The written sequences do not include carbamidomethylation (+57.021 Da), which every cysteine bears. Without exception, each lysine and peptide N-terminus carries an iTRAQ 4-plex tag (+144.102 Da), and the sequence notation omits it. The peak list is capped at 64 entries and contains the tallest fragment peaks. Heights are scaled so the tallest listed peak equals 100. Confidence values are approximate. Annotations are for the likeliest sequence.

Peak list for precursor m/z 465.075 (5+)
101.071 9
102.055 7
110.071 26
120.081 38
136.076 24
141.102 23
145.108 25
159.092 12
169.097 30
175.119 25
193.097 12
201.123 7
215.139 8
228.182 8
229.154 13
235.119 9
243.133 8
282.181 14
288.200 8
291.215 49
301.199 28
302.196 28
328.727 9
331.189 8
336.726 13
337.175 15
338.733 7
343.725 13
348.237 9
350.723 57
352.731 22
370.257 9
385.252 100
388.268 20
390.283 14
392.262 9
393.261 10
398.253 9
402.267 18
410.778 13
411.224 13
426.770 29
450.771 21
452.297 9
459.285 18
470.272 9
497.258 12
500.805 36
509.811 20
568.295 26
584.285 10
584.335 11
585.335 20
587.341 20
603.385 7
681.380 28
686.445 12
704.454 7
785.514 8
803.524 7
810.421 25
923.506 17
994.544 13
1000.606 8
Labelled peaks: {"175.12": "y(1)+", "497.26": "y(4)+", "568.30": "y(5)+", "681.38": "y(6)+", "810.42": "y(7)+", "923.51": "y(8)+", "994.54": "y(9)+", "704.45": "b(4)+", "352.73": "b(4)++", "803.52": "b(5)+", "402.27": "b(5)++", "509.81": "b(7)++", "686.45": "b(4)-H2O+", "343.73": "b(4)-H2O++", "785.51": "b(5)-H2O+", "393.26": "b(5)-H2O++", "1000.61": "b(7)-H2O+", "500.81": "b(7)-H2O++", "282.18": "internal-PAL", "411.22": "internal-PALE", "101.07": "imm. Q", "102.06": "imm. E", "110.07": "imm. H", "145.11": "tag ion"}
Possible peptides:
#1 KISSVQSIVPALEIANAHR 99%
Modified residues: only the fixed ones | Elemental formula: C97[13C]6H177N29[15N]2O29 | Theoretical neutral mass: 2320.3470 Da | Species: Mus musculus | Order taken from the database: K1-S4, Q6-S7, I8-P10, N16-H18

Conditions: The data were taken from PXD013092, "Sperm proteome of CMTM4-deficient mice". The analysed material came from Mus musculus. Recorded for this sample: material: sperm; itraq mix: Cmtm4 knockout and wild type. Digestion of the proteins employed trypsin. Acquisition was done on Q Exactive.